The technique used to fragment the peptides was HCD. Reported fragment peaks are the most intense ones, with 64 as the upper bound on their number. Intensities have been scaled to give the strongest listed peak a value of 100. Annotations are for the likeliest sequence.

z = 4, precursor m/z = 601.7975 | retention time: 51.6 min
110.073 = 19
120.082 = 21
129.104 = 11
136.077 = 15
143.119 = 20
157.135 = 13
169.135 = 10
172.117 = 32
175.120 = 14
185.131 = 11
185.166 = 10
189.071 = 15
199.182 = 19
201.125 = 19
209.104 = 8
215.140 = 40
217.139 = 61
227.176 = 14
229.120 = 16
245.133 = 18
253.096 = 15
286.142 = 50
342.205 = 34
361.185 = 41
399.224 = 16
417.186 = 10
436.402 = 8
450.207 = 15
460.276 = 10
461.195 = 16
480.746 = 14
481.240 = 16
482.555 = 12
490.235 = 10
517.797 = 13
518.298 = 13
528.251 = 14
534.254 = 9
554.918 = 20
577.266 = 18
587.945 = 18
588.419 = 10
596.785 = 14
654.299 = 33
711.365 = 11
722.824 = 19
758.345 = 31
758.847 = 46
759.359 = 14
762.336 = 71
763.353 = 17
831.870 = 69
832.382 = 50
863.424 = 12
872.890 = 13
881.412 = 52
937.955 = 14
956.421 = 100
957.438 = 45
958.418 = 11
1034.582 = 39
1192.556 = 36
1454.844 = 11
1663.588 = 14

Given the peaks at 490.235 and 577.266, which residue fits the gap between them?
The step is 87.031; serine (S) has residue mass 87.032 and matches it.

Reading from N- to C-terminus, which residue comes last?
It is arginine (R).

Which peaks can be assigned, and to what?
y1 at 175.12 | y3 at 361.19 | y4 at 490.24 | y5 at 577.27 | y7 at 762.34 | y8 2+ at 450.21 | y9 at 956.42 | y10 2+ at 528.25 | y11 at 1192.56 | y11 2+ at 596.79 | y12 2+ at 654.30 | y13 2+ at 722.82 | y14 2+ at 758.35 | y15 2+ at 831.87 | y15 3+ at 554.92 | y16 2+ at 881.41 | y16 3+ at 587.95 | y17 2+ at 937.96 | b2 at 189.07 | b4 at 417.19 | y16-NH3 2+ at 872.89 | internal LL-CO at 199.18 | internal LD-CO at 201.13 | internal AH at 209.10 | internal LL at 227.18 | internal LD at 229.12 | internal HD at 253.10 | internal GLD at 286.14 | internal LDL at 342.21 | internal GLDL at 399.22 | internal AHDH at 461.20 | immonium H at 110.07 | immonium F at 120.08 | y14 2+ 13C at 758.85

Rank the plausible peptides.
MGLDLLVFAHDHVGHGQSEGER, confident